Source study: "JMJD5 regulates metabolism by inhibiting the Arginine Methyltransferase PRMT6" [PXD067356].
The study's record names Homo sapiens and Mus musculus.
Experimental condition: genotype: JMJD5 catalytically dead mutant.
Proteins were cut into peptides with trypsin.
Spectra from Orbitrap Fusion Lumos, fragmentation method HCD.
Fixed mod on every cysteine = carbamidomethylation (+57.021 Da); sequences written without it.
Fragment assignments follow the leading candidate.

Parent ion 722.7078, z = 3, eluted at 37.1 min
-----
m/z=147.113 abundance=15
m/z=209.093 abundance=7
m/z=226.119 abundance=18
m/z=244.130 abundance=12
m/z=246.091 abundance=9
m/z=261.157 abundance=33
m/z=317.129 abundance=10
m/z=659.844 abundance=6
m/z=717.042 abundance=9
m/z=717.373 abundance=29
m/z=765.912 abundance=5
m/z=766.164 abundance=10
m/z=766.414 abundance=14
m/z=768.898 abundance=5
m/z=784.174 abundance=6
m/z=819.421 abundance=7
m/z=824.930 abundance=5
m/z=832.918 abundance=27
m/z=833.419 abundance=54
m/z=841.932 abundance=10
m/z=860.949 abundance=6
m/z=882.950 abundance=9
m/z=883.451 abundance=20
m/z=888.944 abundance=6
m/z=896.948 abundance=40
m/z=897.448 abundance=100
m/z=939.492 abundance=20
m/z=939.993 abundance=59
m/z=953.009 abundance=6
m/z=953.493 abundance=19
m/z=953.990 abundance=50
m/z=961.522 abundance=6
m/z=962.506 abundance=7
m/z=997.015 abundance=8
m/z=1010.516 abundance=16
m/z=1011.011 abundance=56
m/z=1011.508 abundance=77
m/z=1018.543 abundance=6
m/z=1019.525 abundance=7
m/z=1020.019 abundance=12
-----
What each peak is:
y1 147.113
y2-17 244.130
b2 246.091
y2 261.157
b3 317.129
prec-17^3 717.042
b14^2 832.918
b15^2 896.948
b16^2 953.493
b17^2 1010.516
Assignment: MNALFEGRRIEFAEQINK
Est. probability: 0.90
PTMs: none
Elemental formula: C95H152N28O28S
Theoretical neutral mass: 2165.1052 Da
Precursor error: -1.7 ppm
Observed mass: 2165.102 Da